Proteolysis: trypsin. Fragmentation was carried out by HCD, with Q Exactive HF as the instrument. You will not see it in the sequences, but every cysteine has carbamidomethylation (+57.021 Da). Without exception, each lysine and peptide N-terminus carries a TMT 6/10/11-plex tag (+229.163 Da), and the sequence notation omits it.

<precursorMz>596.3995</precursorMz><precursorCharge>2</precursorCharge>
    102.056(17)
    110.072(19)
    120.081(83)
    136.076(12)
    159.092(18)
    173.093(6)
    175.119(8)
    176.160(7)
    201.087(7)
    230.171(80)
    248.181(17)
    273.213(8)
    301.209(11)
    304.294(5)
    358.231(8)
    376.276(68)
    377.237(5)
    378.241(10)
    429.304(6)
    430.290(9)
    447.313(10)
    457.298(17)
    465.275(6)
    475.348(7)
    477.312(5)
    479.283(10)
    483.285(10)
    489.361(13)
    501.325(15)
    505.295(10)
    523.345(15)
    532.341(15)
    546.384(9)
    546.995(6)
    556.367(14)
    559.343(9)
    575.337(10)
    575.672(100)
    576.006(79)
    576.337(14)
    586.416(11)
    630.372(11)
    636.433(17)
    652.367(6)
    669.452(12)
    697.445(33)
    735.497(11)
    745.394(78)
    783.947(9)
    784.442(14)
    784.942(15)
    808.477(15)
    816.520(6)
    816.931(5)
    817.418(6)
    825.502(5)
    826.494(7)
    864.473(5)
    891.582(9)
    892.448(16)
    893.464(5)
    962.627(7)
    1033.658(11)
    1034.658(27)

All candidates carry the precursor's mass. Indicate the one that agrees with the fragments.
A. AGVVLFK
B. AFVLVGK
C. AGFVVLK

(A)
b and y ion matches: 11 for A, 4 for B and 7 for C.

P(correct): 99%
Labelled peaks: Imm-F = 120.081, cleaved tag = 230.171, a1+ = 273.213, b1+ = 301.209, b2+ = 358.231, y1+ = 376.276, a3+ = 429.304, b3+ = 457.298, y2+ = 523.345, b4+ = 556.367, y3+ = 636.433, b5+ = 669.452, y4+ = 735.497, b6+ = 816.520, y6+ = 891.582